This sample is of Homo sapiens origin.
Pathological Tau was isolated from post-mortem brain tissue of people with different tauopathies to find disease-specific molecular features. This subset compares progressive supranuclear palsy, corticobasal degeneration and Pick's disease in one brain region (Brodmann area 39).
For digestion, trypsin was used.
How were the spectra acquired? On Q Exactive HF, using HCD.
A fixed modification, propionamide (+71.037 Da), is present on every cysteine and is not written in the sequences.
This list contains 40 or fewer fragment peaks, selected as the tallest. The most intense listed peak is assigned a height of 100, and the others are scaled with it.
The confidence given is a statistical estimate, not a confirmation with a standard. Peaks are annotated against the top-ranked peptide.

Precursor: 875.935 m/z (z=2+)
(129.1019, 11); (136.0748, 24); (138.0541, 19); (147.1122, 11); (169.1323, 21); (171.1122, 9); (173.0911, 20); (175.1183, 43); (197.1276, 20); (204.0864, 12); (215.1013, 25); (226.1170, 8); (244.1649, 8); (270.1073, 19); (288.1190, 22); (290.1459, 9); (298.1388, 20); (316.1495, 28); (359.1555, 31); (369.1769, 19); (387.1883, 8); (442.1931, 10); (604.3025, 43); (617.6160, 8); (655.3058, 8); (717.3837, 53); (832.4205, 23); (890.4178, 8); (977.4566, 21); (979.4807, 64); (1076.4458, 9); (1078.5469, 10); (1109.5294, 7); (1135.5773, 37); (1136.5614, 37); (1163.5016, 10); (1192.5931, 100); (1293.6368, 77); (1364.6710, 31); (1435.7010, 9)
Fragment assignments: 175.1183 [y1] | 290.1459 [y2] | 604.3025 [y5] | 717.3837 [y6] | 832.4205 [y7] | 979.4807 [y8] | 1078.5469 [y9] | 1135.5773 [y10] | 1192.5931 [y11] | 1293.6368 [y12] | 1364.6710 [y13] | 1435.7010 [y14] | 215.1013 [b2] | 316.1495 [b3] | 387.1883 [b4] | 298.1388 [b3-H2O] | 369.1769 [b4-H2O] | 655.3058 [b8-H2O] | 173.0911 [internal-TA] | 270.1073 [internal-DTA-H2O] | 288.1190 [internal-DTA] | 359.1555 [internal-DTAA]
Best candidate: VDTAATGGVFDISNLDR, near certain
PTMs: none | Formula: C74H119N21O28 | Matched intensity: 73% | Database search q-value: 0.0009 | From protein: Creatine kinase U-type, mitochondrial (CKMT1A, P12532) | Residues: 358-374 | Specificity: one end was not made by the enzyme | Stretches of unproven order: V1-D2, S13-L15